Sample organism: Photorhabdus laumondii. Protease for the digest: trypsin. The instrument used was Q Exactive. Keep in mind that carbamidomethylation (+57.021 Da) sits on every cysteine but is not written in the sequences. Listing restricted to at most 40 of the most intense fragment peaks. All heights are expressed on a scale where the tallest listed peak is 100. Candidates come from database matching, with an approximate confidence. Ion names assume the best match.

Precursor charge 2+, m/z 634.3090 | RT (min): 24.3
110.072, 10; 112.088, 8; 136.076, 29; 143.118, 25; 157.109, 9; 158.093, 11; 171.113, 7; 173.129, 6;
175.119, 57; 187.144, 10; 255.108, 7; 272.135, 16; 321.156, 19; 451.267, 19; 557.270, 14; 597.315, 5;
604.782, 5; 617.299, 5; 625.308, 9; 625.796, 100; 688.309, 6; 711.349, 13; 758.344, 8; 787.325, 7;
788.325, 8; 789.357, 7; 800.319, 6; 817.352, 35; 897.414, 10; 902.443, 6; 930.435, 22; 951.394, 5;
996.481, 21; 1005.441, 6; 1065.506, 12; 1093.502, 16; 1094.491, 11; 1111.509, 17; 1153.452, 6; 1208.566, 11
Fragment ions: 625.80 is parent-17^2+; 175.12 is y1; 817.35 is b7; 136.08 is Y immonium; 930.44 is b8; 996.48 is y8; 321.16 is y2-17; 451.27 is y3; 1111.51 is y9; 1093.50 is b9; 272.14 is b2; 557.27 is b5; 711.35 is y5; 1065.51 is a9; 158.09 is y1-17; 1094.49 is y9-17; 897.41 is y7; 157.11 is y1-18; 625.31 is parent-18^2+; 112.09 is R-17 immonium; 255.11 is b2-17; 789.36 is a7; 902.44 is a8; 688.31 is b6; 800.32 is b7-17
Peptide call: RDVGEMELYR
Confidence: 99%
Next best: none in contention
Modifications: none
Chemical formula: C53H86N16O18S
Error: +0.6 ppm
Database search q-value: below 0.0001
Species: Photorhabdus laumondii
Order taken from the database: G4-E5